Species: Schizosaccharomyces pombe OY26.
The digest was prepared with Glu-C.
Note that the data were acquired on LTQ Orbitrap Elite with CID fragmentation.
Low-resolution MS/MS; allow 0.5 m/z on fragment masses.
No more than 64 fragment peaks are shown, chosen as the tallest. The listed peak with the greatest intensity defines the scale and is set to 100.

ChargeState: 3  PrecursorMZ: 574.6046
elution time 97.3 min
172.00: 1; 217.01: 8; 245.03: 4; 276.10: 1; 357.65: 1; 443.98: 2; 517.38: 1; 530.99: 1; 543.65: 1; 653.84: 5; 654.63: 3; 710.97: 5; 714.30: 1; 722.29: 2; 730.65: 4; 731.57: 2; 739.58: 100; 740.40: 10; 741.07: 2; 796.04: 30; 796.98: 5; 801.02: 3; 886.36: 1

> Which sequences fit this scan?
MLGNWSFGDYFKKE, 99%

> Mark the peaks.
217.01  a_2
245.03  b_2
653.84  y_10++
710.97  y_11++
739.58  y_12++
796.04  y_13++
886.36  y_7

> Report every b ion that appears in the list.
b2.